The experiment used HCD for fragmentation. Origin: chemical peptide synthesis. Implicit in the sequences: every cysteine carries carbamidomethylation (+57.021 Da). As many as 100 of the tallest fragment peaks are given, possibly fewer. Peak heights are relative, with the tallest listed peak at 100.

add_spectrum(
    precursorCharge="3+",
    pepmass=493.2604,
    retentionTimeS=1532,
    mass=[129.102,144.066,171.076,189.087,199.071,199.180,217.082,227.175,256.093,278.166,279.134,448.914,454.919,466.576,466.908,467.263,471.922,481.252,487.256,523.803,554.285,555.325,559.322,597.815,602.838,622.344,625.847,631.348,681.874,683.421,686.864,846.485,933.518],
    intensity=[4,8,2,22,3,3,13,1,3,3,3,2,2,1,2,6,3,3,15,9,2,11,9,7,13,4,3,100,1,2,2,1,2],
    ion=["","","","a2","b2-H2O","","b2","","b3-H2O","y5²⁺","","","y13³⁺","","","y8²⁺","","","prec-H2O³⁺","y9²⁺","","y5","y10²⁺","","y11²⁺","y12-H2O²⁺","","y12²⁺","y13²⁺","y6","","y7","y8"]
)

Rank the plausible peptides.
DTGSALSYKPVSPR
Match confidence: confident